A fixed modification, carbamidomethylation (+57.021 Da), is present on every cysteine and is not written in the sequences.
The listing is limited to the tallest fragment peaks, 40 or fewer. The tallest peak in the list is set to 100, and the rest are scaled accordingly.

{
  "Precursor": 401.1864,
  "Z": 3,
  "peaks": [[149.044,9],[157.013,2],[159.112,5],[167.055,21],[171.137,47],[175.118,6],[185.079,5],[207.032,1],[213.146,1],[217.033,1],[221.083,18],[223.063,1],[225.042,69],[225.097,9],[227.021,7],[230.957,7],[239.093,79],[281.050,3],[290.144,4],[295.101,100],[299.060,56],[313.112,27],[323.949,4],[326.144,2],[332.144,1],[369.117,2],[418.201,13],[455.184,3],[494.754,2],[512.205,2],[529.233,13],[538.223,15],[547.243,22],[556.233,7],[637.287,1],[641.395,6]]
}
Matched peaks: [(175.118, "y(1)+"), (225.097, "b(2)+"), (290.144, "y(2)+"), (326.144, "b(3)+"), (418.201, "y(3)+"), (455.184, "b(4)+"), (529.233, "y(4)-H2O+"), (538.223, "b(5)-H2O+"), (547.243, "y(4)+"), (556.233, "b(5)+"), (637.287, "b(6)-H2O+")]
Assignment: SHTETVEQDR (confident)
Mods: none | Explained intensity: 17% | Bond coverage: 8 of 9 | Neutral mass: 1200.537 Da | Peptide ends: one end was not made by the enzyme | Order not fixed by the main ion series: S1-H2

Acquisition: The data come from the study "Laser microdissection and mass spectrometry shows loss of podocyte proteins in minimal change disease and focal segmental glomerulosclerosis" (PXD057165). Sample source (organism): Homo sapiens. Recorded for this sample: material: kidney glomeruli (laser-microdissected, FFPE biopsy); clinical group: membranous nephropathy. The proteins underwent trypsin digestion. Mass spectrometer: Q Exactive.